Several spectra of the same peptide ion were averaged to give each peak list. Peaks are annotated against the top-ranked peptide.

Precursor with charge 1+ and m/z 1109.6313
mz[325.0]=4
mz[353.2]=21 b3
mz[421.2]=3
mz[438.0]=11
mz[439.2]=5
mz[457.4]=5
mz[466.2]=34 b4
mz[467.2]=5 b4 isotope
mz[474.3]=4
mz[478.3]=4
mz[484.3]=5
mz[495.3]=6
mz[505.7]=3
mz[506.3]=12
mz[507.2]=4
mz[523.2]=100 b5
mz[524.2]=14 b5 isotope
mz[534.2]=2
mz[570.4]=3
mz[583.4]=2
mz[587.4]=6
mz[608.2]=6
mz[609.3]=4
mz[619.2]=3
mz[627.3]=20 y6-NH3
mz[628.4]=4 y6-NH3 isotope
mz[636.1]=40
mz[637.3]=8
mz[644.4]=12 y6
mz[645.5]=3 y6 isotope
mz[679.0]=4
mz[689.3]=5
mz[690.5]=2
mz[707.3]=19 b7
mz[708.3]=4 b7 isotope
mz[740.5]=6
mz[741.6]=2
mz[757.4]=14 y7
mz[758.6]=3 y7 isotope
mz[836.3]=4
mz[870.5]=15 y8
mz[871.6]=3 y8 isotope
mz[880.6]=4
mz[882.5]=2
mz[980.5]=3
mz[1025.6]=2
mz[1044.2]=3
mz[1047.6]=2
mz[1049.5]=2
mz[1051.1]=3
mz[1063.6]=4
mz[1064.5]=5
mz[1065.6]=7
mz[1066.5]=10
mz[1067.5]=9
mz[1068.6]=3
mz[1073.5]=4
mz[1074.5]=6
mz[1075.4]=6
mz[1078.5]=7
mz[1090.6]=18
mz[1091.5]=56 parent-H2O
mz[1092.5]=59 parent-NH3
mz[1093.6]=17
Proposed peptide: Q(-17.03)QIIGLAEVR
Assignment confidence: very high
Competing matches: none found
Mods: cyclisation to pyroglutamate on Q1 | Molecular formula: C49H84N14O15 | Theoretical neutral mass: 1108.6241 Da | Backbone bonds with an ion: 5 of 9 | Order taken from the database: Q1-Q2, L6-A7, E8-R10

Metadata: The sample was prepared from Escherichia coli. Ions fragmented via CID. Fragment masses are of low resolution, good to about 0.5 m/z.